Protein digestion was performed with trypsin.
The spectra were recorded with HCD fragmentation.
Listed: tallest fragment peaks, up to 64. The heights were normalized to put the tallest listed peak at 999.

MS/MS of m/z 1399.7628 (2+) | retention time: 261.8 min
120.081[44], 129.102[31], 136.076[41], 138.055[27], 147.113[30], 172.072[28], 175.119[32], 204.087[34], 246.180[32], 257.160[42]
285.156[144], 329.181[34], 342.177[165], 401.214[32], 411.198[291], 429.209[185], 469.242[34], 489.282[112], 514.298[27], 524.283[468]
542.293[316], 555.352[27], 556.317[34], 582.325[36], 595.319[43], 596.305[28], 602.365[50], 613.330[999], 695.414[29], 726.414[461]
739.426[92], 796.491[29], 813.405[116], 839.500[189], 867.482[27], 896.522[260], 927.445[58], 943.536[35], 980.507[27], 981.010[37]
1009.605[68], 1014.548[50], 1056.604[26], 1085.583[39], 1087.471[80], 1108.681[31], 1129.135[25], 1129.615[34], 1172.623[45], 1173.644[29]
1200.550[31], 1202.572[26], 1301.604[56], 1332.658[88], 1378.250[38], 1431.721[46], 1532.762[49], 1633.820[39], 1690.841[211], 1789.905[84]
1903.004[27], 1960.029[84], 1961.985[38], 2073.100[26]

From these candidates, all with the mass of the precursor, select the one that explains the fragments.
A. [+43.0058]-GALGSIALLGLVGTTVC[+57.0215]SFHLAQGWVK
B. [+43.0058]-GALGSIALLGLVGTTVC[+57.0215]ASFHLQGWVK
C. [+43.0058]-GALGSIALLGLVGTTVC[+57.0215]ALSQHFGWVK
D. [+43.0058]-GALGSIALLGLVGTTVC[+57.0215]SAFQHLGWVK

Choice D ([+43.0058]-GALGSIALLGLVGTTVC[+57.0215]SAFQHLGWVK). Matching the b and y ions to the spectrum gives 26 for A, 27 for B, 25 for C and 30 for D.

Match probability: 99%
Matched peaks:
b7	613.330
b6-H2O	524.283
b8	726.414
b6	542.293
b5-H2O	411.198
b10	896.522
y15	1690.841
b9	839.500
b5	429.209
b4	342.177
b3	285.156
y4	489.282
y6	739.426
y11	1332.658
y16	1789.905
y18	1960.029
b11	1009.605
y8	1014.548
y5	602.365
y13	1532.762
y12	1431.721
y10	1172.623
imm(F)	120.081
b7-H2O	595.319
a3	257.160
y14	1633.820
y9	1085.583
y18(2+) 13C	981.010
ALGS internal	329.181
a5	401.214
y2	246.180
y1-H2O	129.102
b12	1108.681
y1	147.113
b2	172.072
y18(2+)	980.507
y17	1903.004
y7	867.482
a6	514.298
y19	2073.100